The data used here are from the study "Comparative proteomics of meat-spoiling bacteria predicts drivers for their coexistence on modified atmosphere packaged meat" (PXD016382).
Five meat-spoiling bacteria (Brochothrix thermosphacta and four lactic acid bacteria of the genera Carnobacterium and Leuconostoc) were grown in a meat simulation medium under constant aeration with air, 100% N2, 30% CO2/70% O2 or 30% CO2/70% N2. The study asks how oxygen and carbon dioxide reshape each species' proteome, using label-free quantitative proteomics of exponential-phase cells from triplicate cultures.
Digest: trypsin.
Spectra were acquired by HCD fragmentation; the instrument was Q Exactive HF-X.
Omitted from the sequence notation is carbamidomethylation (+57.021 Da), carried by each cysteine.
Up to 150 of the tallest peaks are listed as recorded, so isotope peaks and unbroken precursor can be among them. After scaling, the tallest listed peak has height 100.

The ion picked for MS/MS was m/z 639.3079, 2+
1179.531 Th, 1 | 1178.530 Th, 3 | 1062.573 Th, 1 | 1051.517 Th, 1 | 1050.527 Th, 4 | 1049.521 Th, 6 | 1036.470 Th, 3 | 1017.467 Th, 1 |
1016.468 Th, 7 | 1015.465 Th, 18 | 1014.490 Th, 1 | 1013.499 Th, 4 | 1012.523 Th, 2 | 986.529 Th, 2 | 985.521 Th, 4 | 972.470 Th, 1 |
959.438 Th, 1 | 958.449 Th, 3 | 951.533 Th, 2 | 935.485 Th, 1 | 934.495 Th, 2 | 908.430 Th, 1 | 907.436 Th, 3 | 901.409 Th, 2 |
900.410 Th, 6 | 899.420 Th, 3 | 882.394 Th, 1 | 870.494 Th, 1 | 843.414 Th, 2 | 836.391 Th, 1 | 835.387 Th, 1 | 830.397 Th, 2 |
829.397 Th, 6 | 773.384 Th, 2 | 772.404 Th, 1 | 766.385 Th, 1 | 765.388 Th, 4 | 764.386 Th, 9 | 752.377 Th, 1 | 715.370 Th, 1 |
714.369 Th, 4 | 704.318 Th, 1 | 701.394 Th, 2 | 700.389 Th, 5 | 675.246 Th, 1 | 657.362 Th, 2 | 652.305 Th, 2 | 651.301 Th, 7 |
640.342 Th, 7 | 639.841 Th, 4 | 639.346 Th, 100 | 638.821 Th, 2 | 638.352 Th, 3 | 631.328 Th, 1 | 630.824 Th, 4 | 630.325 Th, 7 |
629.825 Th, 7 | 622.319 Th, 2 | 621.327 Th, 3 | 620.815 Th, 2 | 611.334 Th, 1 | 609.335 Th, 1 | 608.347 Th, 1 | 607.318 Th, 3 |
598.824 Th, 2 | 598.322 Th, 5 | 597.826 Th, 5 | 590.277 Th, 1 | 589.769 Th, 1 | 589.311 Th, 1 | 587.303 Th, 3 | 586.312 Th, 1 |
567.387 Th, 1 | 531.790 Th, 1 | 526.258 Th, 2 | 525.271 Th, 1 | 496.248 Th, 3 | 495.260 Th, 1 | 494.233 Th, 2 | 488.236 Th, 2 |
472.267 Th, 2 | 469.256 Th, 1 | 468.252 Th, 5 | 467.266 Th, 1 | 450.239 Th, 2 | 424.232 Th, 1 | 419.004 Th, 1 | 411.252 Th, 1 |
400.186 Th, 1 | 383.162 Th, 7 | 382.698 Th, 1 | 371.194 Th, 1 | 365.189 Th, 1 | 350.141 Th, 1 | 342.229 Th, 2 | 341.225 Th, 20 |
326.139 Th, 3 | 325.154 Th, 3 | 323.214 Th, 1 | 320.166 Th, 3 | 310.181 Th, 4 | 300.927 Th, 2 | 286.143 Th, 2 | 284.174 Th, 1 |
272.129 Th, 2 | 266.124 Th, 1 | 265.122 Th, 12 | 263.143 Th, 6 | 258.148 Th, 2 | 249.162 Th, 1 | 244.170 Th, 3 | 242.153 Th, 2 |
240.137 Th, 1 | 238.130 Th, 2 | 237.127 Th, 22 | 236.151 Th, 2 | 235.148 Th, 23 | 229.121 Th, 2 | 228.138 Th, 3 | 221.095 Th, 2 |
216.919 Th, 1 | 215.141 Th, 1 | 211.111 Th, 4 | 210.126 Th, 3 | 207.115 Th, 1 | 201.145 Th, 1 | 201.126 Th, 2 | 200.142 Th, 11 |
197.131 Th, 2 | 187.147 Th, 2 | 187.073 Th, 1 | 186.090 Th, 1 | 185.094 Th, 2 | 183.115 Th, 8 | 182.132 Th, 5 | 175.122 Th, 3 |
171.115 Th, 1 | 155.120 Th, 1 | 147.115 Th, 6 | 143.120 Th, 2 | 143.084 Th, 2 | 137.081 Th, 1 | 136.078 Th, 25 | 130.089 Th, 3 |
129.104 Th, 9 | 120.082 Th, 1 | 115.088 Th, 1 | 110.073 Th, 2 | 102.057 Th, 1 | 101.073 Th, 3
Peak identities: imm. Q (101.073); imm. E (102.057); y1-18 (129.104); y1-17 (130.089); imm. Y (136.078); imm. Y isotope (137.081); y1 (147.115); a2 (235.148); a2 isotope (236.151); y2 (244.170); b2 (263.143); b3 (320.166); y3-18 (323.214); y3 (341.225); y3 isotope (342.229); internal YGE (350.141); y4 (472.267); y11^2+ (589.769); y11^2+ isotope (590.277); y7 (714.369); y7 isotope (715.370); y8 (829.397); y8 isotope (830.397); y9 (958.449); y10 (1015.465); y10 isotope (1016.468); y10 2nd isotope (1017.467); y11 (1178.530); y11 isotope (1179.531)
What it could be:
1. VYGEDGGQMPPK 0.99
Modified residues: none; Elemental formula: C55H84N14O19S; Mass error: +19.9 ppm; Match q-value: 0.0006; Observed mass: 1276.601 Da; Residues the ladder does not order: G6-Q8
Likely also present: QVDGIIYM[+15.9949]GHK (2+), giving b2 (228.138); y2 (284.174); b4 (400.186); y4 (488.236); y5 (651.301); y6 (764.386); y8 (934.495); y9 (1049.521)